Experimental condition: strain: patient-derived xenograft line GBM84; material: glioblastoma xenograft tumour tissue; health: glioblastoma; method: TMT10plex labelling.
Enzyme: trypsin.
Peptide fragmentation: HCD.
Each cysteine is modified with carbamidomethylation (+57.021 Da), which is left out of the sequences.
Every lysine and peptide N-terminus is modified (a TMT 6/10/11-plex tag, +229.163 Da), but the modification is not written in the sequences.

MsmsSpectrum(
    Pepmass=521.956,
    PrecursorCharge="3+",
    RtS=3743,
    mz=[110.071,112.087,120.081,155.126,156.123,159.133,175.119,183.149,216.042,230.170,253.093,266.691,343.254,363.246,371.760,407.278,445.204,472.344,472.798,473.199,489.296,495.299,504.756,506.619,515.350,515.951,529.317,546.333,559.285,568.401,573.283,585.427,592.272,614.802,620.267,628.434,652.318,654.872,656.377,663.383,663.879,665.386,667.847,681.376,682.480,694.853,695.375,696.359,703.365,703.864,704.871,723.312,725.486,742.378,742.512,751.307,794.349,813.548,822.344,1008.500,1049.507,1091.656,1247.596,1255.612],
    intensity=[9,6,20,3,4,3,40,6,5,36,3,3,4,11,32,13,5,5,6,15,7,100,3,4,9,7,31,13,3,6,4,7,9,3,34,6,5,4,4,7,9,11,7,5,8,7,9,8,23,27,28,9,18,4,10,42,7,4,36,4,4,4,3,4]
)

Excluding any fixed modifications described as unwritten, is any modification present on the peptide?
Yes, it is modified: phosphorylation on Y1.

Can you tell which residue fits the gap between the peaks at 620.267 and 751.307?
Gap of 131.040 observed, consistent with residue mass 131.040 for methionine (M).

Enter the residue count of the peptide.
Residue count: 8.

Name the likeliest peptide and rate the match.
Y[Phospho]FMAPLKR [0.99]

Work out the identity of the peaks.
ion	m/z
b3	751.307
y1	175.119
b4	822.344
tag ion	230.170
b2	620.267
y4 2+	371.760
immonium F	120.081
y4-NH3	725.486
b1	473.199
y7 2+	546.333
y5 2+	407.278
y4-NH3 2+	363.246
y4	742.512
b7 2+	695.375
y2-NH3	515.350
a3	723.312
a2	592.272
a4	794.349
prec-H2O 3+	515.951
prec-H3PO4 3+	489.296
y3-NH3	628.434
internal PLK	568.401
immonium R-NH3	112.087
y6 2+	472.798
immonium Y(ph)	216.042
a1	445.204
y5	813.548
y7	1091.656
y2 2+	266.691

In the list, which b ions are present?
b1, b2, b3, b4 and b7.

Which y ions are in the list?
y1, y2, y4, y5, y6 and y7.

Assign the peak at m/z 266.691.
The ion y2 2+ accounts for m/z 266.691: the last 2 residues (KR), charge 2+.